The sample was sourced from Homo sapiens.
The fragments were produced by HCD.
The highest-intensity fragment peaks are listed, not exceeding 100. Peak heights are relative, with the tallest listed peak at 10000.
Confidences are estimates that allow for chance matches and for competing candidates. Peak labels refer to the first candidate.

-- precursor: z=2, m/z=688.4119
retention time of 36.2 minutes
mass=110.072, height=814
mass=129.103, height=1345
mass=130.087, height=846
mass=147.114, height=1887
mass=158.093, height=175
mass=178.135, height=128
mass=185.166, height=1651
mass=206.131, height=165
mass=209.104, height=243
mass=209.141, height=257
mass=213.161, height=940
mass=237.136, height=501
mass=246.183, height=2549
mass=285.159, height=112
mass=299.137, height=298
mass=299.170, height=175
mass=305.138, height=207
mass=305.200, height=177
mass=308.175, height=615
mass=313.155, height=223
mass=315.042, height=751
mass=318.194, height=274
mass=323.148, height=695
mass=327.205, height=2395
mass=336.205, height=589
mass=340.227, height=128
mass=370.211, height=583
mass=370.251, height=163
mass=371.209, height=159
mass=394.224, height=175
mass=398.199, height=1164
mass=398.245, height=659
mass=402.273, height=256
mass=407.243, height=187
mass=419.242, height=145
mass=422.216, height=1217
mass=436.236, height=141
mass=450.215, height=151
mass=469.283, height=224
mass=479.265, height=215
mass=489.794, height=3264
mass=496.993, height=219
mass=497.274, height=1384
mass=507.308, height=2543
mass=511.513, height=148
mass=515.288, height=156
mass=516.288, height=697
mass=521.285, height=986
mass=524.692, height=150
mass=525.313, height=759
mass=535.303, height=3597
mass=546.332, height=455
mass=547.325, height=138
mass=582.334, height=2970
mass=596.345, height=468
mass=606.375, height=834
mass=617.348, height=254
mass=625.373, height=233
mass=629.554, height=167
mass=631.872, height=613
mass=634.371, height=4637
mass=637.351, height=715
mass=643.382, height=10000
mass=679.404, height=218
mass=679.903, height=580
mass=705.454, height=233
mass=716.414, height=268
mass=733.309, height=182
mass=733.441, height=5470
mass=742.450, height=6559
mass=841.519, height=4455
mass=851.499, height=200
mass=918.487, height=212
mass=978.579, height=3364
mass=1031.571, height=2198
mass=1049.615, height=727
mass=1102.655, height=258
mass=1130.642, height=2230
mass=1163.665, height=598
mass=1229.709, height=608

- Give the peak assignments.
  {"y1 +K": 147.114, "y2 +V": 246.183, "y4 +GV": 402.273, "y6 +GS": 546.332, "y7 +P": 643.382, "y8 +V": 742.450, "y9 +V": 841.519, "y10 +H": 978.579, "y10²⁺": 489.794, "y11 +A": 1049.615, "y11²⁺": 525.313, "y12 +N": 1163.665, "y12²⁺": 582.334, "y13²⁺ +V": 631.872, "b2 +LV": 213.161, "b3 +N": 327.205, "b4 +A": 398.245, "b5 +H": 535.303, "b6 +V": 634.371, "b7 +V": 733.441, "b11": 1031.571, "b11²⁺": 516.288, "b12 +V": 1130.642, "b13 +V": 1229.709, "y1-H2O": 129.103, "y1-NH3": 130.087, "y7-H2O": 625.373, "b6-NH3": 617.348, "b7-NH3": 716.414, "b10-NH3²⁺": 479.265, "a2": 185.166, "a5": 507.308, "a6": 606.375, "parent-H2O²⁺": 679.404, "parent-NH3²⁺": 679.903, "internal AH": 209.104, "internal HV-CO": 209.141, "internal HV": 237.136, "internal VNA": 285.159, "internal PGSG": 299.137, "internal AHV": 308.175, "internal NAH": 323.148, "internal HVV": 336.205, "internal AHVV": 407.243, "internal VNAH": 422.216, "internal PGSGVV": 497.274, "imm. H": 110.072}

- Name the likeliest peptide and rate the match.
  LVNAHVVPGSGVVK
Certainty: confident
Also possible: none in contention